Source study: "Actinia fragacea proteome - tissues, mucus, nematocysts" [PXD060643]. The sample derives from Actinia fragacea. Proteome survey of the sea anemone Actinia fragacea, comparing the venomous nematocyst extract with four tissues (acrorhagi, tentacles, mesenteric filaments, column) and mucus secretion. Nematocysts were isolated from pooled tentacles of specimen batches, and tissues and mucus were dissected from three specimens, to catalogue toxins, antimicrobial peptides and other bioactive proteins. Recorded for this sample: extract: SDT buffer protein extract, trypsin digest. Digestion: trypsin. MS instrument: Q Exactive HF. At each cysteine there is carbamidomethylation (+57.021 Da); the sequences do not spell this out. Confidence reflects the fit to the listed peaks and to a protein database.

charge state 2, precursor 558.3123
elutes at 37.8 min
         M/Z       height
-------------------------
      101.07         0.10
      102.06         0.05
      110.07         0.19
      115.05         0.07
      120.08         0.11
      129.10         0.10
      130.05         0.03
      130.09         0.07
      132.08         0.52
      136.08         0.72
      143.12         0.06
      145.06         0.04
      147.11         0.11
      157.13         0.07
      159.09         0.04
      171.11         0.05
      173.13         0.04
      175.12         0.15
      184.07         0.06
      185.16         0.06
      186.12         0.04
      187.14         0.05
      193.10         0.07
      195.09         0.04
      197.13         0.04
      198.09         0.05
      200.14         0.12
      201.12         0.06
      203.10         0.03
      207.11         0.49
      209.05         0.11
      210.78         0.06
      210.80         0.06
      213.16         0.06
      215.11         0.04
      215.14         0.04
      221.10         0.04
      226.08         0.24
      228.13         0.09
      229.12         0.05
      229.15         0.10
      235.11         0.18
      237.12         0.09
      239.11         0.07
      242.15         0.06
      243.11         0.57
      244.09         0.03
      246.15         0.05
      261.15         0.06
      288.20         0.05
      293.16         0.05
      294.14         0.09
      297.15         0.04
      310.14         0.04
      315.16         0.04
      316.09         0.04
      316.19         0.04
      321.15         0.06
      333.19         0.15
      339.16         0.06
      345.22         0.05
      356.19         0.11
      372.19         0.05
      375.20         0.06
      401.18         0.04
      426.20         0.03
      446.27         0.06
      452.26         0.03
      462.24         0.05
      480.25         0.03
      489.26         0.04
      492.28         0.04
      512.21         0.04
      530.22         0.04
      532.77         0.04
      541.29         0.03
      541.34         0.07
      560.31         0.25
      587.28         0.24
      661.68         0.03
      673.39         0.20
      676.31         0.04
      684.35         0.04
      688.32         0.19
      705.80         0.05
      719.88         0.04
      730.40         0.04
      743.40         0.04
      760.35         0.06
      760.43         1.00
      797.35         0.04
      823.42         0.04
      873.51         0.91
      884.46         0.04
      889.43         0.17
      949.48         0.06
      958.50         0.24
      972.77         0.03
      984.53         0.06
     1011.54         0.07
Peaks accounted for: 175.12 (y1), 333.19 (y3), 446.27 (y4), 560.31 (y5), 673.39 (y6), 760.43 (y7), 873.51 (y8), 243.11 (b2), 356.19 (b3), 743.40 (y7-NH3), 984.53 (y9-NH3), 492.28 (y9-H2O++), 226.08 (b2-NH3), 339.16 (b3-NH3), 426.20 (b4-NH3), 215.11 (a2), 297.15 (internal-SLN-H2O), 315.16 (internal-SLN), 101.07 (immonium Q)
Proposed sequence: NQLSLNLGTR
Match confidence: very strong
Competing matches: none
Modifications: none; Backbone bonds with an ion: 7 of 9; Order not shown by the fragments: N1-Q2, G8-T9